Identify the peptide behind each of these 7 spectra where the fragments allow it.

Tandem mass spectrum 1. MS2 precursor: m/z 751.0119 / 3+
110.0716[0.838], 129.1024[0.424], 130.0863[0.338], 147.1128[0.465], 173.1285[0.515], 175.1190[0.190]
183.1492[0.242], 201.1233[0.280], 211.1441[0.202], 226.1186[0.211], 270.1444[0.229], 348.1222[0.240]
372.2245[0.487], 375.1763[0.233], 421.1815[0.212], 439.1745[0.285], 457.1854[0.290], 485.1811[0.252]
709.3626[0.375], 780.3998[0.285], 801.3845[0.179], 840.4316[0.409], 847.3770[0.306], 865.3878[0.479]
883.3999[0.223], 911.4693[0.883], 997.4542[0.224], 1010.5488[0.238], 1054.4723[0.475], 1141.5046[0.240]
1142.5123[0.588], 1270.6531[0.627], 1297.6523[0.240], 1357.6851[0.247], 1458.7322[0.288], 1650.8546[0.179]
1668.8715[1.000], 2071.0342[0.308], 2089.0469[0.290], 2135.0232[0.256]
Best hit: EAM(ox)HPLTSPYVAGDRAS(ph)PQK
Match confidence: 95%
Mods: oxidation on M3 and phosphorylation on S17
Error: -0.1 ppm
Stretches of unproven order: E1-M3, P5-S8, P9-S17, P18-Q19
Ions assigned:
- immonium H, 110.0716
- y(1)-H2O, 129.1024
- y(1)-NH3, 130.0863
- y(1), 147.1128
- int PL-CO, 183.1492
- int PL, 211.1441
- int PQ, 226.1186
- b(3), 348.1222
- y(3), 372.2245
- b(4)-CH4SO, 421.1815
- a(4), 457.1854
- b(4), 485.1811
- y(8)-H3PO4, 840.4316
- b(8)-H2O, 865.3878
- b(8), 883.3999
- y(9)-H3PO4, 911.4693
- y(12)-H3PO4, 1270.6531
- y(13)-H3PO4, 1357.6851
- y(14)-H3PO4, 1458.7322
- y(16)-H3PO4, 1668.8715

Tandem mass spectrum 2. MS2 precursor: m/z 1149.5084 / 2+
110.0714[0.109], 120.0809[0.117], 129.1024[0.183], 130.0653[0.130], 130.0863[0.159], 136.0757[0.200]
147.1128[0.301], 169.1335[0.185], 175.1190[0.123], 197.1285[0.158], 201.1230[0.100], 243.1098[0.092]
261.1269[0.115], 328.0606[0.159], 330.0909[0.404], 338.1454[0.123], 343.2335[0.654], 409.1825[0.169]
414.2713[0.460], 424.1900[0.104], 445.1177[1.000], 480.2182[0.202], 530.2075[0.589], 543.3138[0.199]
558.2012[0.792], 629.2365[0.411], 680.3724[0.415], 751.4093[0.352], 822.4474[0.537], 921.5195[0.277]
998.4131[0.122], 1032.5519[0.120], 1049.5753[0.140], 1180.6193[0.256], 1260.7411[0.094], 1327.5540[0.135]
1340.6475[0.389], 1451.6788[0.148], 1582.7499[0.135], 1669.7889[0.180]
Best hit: C(pyrocam)WDLASNQC(cam)MQVAAHEAPVK
Match confidence: 75%
Lower-ranked matches: none of these [25%]
Ions assigned:
- immonium H, 110.0714
- y(1)-H2O, 129.1024
- y(1)-NH3, 130.0863
- y(1), 147.1128
- int PV-CO, 169.1335
- int PV, 197.1285
- int NQ, 243.1098
- b(2), 330.0909
- int AHE, 338.1454
- y(3), 343.2335
- int AAHE, 409.1825
- y(4), 414.2713
- b(3), 445.1177
- a(4), 530.2075
- y(5), 543.3138
- b(4), 558.2012
- b(5), 629.2365
- y(6), 680.3724
- y(7), 751.4093
- y(8), 822.4474
- y(9), 921.5195
- y(10)-NH3, 1032.5519
- y(10), 1049.5753
- y(11), 1180.6193
- y(12), 1340.6475
- y(13)-NH3, 1451.6788
- y(14), 1582.7499
- y(15), 1669.7889

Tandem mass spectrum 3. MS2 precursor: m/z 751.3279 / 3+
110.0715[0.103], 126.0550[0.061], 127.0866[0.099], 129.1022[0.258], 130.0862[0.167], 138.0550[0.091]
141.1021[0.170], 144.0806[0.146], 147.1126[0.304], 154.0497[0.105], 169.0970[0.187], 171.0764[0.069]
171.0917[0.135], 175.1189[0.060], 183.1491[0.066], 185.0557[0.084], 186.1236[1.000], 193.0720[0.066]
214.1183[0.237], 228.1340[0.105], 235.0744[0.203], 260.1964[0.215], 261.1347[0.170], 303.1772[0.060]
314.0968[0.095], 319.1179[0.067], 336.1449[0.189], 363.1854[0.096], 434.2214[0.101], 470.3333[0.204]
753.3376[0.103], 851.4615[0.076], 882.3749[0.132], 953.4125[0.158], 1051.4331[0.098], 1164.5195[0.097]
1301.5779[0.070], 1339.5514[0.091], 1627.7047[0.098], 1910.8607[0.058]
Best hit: NVSM(ox)LC(cam)EMM(diox)QEHDEPILK
Match confidence: 15%
Lower-ranked matches: NVSMLC(cam)EM(diox)M(ox)QEHDEPILK [10%]; NVSM(ox)LC(cam)EM(diox)MQEHDEPILK [10%]; none of these [65%]
Ions assigned for the leading candidate:
- immonium H, 110.0715
- y(1)-H2O, 129.1022
- y(1)-NH3, 130.0862
- y(1), 147.1126
- a(2), 186.1236
- b(2), 214.1183
- y(2), 260.1964
- y(4), 470.3333
- y(7), 851.4615

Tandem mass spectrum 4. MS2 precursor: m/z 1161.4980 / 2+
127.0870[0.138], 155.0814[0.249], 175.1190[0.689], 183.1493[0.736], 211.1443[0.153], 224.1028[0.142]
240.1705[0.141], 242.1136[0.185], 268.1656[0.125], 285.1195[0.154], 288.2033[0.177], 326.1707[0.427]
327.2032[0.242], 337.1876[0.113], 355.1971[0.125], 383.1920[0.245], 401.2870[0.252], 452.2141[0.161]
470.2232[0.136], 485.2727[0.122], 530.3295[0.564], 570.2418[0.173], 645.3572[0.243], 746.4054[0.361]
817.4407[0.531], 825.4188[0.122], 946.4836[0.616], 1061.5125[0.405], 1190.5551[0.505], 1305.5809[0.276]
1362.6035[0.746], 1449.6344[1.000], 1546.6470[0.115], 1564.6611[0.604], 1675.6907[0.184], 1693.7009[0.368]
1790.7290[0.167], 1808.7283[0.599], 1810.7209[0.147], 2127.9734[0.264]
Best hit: ASSGPIDEDSGDEDEATDELIR with an M+1 precursor
Match confidence: 99%
Mods: none
Stretches of unproven order: A1-I6
Ions assigned:
- int GP-CO, 127.0870
- int GP, 155.0814
- y(1), 175.1190
- int PI-CO, 183.1493
- int PI, 211.1443
- int SGP-H2O, 224.1028
- int SGP, 242.1136
- int GPI, 268.1656
- b(4)-H2O, 285.1195
- y(2), 288.2033
- int PID, 326.1707
- int SGPI, 355.1971
- int GPID, 383.1920
- y(3), 401.2870
- y(4), 530.3295
- int PIDED, 570.2418
- y(5), 645.3572
- y(6), 746.4054
- y(7), 817.4407
- y(8), 946.4836
- y(9), 1061.5125
- y(10), 1190.5551
- y(11), 1305.5809
- y(12), 1362.6035
- y(13), 1449.6344
- y(14)-H2O, 1546.6470
- y(14), 1564.6611
- y(15)-H2O, 1675.6907
- y(15), 1693.7009
- y(16)-H2O, 1790.7290
- y(16), 1808.7283

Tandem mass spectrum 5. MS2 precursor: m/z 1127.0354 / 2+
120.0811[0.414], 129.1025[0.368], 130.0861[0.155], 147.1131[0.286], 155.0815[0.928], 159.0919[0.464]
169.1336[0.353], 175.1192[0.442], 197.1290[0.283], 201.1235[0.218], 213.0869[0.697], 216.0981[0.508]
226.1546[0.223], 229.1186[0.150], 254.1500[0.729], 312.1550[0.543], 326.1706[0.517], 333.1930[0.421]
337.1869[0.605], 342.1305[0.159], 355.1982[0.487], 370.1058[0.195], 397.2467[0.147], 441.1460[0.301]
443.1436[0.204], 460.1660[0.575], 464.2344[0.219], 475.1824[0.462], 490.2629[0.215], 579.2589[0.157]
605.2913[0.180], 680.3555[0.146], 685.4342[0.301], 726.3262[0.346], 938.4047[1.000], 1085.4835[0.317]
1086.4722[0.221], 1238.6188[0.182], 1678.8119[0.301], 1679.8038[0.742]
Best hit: PGVTPVEIM(ox)EVFPDFDMWK
Match confidence: 90%
Mods: oxidation on M9
Error: +1.3 ppm
Stretches of unproven order: P1-G2, P5-E7, I8-V11, P13-D14
Ions assigned:
- immonium F, 120.0811
- y(1)-H2O, 129.1025
- y(1)-NH3, 130.0861
- y(1), 147.1131
- b(2), 155.0815
- immonium W, 159.0919
- int PV-CO, 169.1336
- int PV, 197.1290
- int VT, 201.1235
- int PD, 213.0869
- a(3), 226.1546
- int VE, 229.1186
- b(3), 254.1500
- int PVE, 326.1706
- y(2), 333.1930
- b(4)-H2O, 337.1869
- b(4), 355.1982
- int VTPV, 397.2467
- y(3), 464.2344
- int PDFD, 475.1824
- y(4), 579.2589
- b(7), 680.3555
- y(5), 726.3262
- y(7), 938.4047
- y(8), 1085.4835

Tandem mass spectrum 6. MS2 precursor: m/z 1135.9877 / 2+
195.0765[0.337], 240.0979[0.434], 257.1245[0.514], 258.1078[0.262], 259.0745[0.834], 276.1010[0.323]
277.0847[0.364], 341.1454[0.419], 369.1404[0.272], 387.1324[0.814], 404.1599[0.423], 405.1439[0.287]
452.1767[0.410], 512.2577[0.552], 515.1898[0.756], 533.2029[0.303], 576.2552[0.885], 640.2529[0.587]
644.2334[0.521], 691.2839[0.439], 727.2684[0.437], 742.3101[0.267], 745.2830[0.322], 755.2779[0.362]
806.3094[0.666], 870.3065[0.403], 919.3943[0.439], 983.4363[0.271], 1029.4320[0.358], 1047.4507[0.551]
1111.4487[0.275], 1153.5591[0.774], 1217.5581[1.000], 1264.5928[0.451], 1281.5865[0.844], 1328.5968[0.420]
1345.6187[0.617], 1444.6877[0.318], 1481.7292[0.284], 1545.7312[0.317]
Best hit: EM(ox)QQETVQGLQIDDGGGM(diox)MR
Match confidence: 20%
Lower-ranked matches: EM(ox)QQETVQGLQIDDGGGMM(diox)R [20%]; none of these [60%]
Ions assigned for the leading candidate:
- b(2)-H2O, 259.0745
- b(2), 277.0847
- b(3)-CH4SO, 341.1454
- b(3)-H2O, 387.1324
- int M(ox)QQ, 404.1599
- b(3), 405.1439
- b(4)-H2O, 515.1898
- b(4), 533.2029
- y(6), 640.2529
- b(5)-H2O, 644.2334
- b(6)-H2O, 745.2830
- y(7), 755.2779
- y(8), 870.3065
- b(9)-CH4SO, 983.4363
- b(9)-H2O, 1029.4320
- y(10), 1111.4487

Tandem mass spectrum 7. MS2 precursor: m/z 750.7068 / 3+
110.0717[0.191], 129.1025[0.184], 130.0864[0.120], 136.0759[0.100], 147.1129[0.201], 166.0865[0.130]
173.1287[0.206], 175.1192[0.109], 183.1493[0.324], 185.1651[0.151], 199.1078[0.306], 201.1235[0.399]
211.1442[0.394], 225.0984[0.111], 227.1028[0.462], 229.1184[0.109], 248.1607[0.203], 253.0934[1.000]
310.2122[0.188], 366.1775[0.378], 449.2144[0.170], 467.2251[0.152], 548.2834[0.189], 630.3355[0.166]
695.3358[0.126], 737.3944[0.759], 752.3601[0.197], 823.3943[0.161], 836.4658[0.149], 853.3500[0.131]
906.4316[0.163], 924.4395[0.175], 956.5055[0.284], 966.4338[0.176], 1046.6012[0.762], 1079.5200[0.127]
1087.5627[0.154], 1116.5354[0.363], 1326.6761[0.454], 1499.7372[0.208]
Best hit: DHITVEGATPLC(cam)SEEHLITK
Match confidence: 99%
Mods: carbamidomethylation on C12
Error: -0.5 ppm
Stretches of unproven order: D1-H2, V5-E6, P10-L11, S13-I18
Ions assigned:
- immonium H, 110.0717
- y(1)-H2O, 129.1025
- y(1)-NH3, 130.0864
- y(1), 147.1129
- int TV-CO, 173.1287
- int PL-CO, 183.1493
- int TP, 199.1078
- int TV, 201.1235
- int PL, 211.1442
- a(2), 225.0984
- int VE, 229.1184
- y(2), 248.1607
- b(2), 253.0934
- b(3), 366.1775
- b(4)-H2O, 449.2144
- b(4), 467.2251
- b(5)-H2O, 548.2834
- b(6), 695.3358
- b(7), 752.3601
- b(8), 823.3943
- b(9)-H2O, 906.4316
- b(9), 924.4395
- y(8), 956.5055
- y(9), 1116.5354
- y(11), 1326.6761

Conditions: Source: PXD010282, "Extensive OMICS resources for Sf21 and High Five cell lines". Species listed for the study: Spodoptera frugiperda and Trichoplusia ni. Digestion: trypsin. The peak lists were processed by MaxQuant, which moves fragments of known charge to their 1+ m/z.